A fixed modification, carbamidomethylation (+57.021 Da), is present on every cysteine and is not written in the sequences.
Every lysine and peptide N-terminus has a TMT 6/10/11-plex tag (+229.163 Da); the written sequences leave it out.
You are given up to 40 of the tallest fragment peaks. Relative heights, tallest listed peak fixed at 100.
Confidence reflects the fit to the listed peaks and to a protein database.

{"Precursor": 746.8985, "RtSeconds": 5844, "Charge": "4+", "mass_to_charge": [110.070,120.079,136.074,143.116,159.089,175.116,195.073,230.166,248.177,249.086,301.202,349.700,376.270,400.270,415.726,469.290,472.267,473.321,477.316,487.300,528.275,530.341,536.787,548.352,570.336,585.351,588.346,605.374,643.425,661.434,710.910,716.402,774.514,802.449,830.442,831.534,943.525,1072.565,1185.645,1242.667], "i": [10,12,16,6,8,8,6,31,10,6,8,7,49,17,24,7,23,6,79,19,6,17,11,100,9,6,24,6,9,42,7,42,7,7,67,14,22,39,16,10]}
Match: AVSTQNLELGLM(+15.99)TYDGNTGLLATK - firm
Modifications: oxidation on M12
Formula: C124[13C]8H220N30[15N]2O43S
Theoretical neutral mass: 2983.5942 Da
Bonds covered: 16 of 23
Source protein: Teneurin-2 (Tenm2, Q9WTS5)
Precursor neutral mass: 2983.565 Da
Order not shown by the fragments: L11-T18
Fragment assignments: y(1) (376.27) | y(2) (477.32) | y(3) (548.35) | y(4) (661.43) | y(5) (774.51) | y(6) (831.53) | b(1) (301.20) | b(2) (400.27) | b(3) (487.30) | b(4) (588.35) | b(5) (716.40) | b(6) (830.44) | b(7) (943.53) | b(8) (1072.57) | b(9) (1185.65) | b(10) (1242.67) | y(3)-18 (530.34) | y(4)-18 (643.43) | b(3)-18 (469.29) | b(4)-18 (570.34) | a(6) (802.45) | internal-M(+15.99)T (249.09) | Y immonium (136.07) | tag ion (230.17)

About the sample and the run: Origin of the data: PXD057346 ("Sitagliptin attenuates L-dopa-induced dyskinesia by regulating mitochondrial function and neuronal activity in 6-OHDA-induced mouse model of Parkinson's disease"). The sample comes from Mus musculus. The sample: run type: fraction series; material: striatum; mixed conditions: vehicle + L-dopa and sitagliptin + L-dopa; fraction: fraction 07. Enzymatic digestion was performed using trypsin. Peptides were fragmented with HCD and the spectra were recorded on Orbitrap Exploris 240.